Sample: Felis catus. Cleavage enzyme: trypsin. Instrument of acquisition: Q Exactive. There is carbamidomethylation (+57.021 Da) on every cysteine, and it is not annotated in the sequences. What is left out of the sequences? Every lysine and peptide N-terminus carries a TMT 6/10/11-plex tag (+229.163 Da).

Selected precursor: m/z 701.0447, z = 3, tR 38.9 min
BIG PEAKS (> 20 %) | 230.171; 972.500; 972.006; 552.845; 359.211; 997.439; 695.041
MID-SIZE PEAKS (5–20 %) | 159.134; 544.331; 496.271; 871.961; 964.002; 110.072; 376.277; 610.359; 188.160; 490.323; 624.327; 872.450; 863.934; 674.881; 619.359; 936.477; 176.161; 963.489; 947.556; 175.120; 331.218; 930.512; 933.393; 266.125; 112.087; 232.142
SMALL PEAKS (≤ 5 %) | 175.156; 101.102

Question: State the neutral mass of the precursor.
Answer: Neutral mass: 2100.112 Da; formula: (m/z − 1.00728) × 3.

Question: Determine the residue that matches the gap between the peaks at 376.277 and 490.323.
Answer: gap=114.046; residue=asparagine (N); residue mass=114.043

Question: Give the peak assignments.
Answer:
y1 376.28
y2 490.32
y3 619.36
y5++ 552.85
y6++ 610.36
y7++ 674.88
y10++ 871.96
b1 359.21
b2 496.27
b3 624.33
b6 997.44
y5-NH3++ 544.33
a1 331.22
precursor-H2O+++ 695.04
int(HQ) 266.13
immonium H 110.07
tag ion 230.17

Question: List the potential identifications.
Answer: EHQEEN(deam)QKENK (99%)

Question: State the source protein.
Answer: Alpha-1-acid glycoprotein (ORM1, A0ABI7WZE4), residues 189 to 199; number of other genes with the same peptide: 1.